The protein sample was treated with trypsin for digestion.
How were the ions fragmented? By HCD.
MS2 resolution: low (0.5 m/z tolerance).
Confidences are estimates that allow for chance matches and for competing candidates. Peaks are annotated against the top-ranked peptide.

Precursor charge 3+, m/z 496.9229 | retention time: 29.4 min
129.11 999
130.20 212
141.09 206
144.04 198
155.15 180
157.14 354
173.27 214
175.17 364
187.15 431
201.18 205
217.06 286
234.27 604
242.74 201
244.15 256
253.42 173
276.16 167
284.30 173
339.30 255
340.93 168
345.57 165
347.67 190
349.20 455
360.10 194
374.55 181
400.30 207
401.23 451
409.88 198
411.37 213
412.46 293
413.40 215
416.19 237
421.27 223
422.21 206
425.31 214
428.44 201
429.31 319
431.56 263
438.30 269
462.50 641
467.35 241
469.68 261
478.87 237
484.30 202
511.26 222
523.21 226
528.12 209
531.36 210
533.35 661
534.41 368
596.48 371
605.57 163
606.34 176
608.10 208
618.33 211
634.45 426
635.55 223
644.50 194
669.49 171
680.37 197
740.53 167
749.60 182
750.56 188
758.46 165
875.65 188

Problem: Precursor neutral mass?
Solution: 1487.747 Da = 3 × (m/z − 1.00728).

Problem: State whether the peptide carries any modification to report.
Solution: No, none.

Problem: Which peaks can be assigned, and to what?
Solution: y2+ +SK 234.27, y3+ +D 349.20, y3++ 175.17, y4+ +L 462.50, y5+ +A 533.35, y6+ +T 634.45, y11++ 531.36, b6+ 596.48, b8+ +GS 740.53, b10++ +DT 478.87, y1-H2O+ 129.11, b3-H2O+ 339.30, b4-NH3+ 411.37, b4+ or b9++ 428.44, y6+ isotope 635.55

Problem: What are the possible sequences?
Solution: LKDAPAGSDTALDSK
Confidence: very strong, 99%

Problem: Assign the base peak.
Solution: Identity of m/z 129.11: y1-H2O+ - the last residue (K), charge 1+ after loss of water.

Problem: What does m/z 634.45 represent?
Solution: m/z 634.45 is due to y6+, that is, the last 6 residues (TALDSK), charge 1+.

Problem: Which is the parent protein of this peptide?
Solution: Cysteine--tRNA ligase (cysS, Q9RTT6), residues 355 to 369.